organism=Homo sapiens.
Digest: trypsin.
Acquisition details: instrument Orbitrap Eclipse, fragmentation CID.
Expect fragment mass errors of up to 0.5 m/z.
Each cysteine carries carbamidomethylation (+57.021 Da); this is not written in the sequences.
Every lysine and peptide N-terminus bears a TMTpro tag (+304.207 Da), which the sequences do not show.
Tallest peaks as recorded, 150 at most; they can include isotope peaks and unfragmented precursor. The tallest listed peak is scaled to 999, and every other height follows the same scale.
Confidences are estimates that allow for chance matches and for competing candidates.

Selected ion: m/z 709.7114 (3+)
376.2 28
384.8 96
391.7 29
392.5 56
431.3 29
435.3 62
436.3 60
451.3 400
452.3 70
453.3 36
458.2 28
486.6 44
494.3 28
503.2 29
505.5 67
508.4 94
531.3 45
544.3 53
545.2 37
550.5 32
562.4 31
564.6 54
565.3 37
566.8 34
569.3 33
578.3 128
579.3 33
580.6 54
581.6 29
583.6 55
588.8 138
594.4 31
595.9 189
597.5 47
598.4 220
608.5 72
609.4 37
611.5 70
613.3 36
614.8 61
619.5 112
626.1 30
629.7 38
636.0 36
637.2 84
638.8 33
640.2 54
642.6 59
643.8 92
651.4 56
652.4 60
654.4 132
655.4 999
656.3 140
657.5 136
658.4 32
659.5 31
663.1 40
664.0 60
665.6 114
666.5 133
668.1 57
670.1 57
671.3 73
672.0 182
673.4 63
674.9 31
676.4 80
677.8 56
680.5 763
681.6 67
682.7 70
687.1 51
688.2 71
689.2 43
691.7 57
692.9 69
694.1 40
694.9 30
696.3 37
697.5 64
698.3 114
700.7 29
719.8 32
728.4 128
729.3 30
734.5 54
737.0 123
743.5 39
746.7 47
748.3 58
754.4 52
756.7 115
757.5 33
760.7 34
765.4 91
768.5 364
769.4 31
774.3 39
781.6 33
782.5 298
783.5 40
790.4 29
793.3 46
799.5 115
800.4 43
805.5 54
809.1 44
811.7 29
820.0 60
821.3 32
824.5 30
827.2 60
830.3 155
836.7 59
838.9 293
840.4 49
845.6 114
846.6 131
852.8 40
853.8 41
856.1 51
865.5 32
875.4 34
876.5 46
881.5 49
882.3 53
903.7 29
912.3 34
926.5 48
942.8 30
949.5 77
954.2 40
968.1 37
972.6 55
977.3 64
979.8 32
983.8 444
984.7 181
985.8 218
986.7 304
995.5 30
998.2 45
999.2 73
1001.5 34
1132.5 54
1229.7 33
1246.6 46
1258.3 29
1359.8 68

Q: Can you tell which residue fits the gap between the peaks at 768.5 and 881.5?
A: With a residue mass of 113.1, leucine or isoleucine (L/I) matches the gap of 113.0.

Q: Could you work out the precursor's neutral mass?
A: 2126.112 Da, i.e. (m/z − 1.00728) × 3.

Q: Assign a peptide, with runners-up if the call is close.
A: SLNYW(+3.99)CNLLGM(+15.99)K (probable, 90%)

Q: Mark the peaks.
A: {"384.8": "y4²⁺", "451.3": "y1", "452.3": "y1 iso1", "578.3": "y7²⁺", "598.4": "y2", "619.5": "b3", "655.4": "y3", "656.3": "y3 iso1", "680.5": "b8²⁺", "737.0": "b9²⁺", "756.7": "b10-H2O²⁺", "765.4": "b10²⁺ or b4-NH3", "768.5": "y4", "769.4": "y4 iso1", "782.5": "b4", "783.5": "b4 iso1", "838.9": "b11²⁺", "881.5": "y5", "972.6": "b5", "995.5": "y6", "1132.5": "b6", "1246.6": "b7"}

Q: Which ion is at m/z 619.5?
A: At m/z 619.5: b3, corresponding to the first 3 residues (SLN), charge 1+.

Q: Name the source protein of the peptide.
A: Glyoxalase domain-containing protein 4 (GLOD4, Q9HC38), residues 166 to 177.